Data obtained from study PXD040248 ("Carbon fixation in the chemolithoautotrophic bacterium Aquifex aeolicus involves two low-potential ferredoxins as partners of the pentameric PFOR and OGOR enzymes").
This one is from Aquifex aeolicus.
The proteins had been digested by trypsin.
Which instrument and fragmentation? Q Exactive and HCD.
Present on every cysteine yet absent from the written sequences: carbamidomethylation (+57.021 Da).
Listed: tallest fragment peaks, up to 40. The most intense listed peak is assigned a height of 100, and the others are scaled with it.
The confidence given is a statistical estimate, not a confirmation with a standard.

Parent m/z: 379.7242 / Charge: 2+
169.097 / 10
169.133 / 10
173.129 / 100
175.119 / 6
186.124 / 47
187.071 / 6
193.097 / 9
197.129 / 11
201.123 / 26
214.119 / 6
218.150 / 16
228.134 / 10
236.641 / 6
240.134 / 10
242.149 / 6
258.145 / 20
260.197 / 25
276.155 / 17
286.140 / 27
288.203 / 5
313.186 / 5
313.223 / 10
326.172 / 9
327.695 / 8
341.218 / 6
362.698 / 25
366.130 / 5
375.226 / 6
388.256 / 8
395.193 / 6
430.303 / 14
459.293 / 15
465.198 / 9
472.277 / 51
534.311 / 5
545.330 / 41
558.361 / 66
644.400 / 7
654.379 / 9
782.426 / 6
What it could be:
  NVDAVIK [99%]
Calculated monoisotopic mass: 757.4334 Da; Error: +0.6 ppm; Matched intensity: 24%; Bonds covered: 4 of 6; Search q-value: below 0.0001; Protein's organism: Aquifex aeolicus; Precursor neutral mass: 757.434 Da
Assignments: {"a2": 186.124, "b2": 214.119, "y2": 260.197, "internal-VDA": 286.140, "y4": 430.303, "y5": 545.330, "y6": 644.400}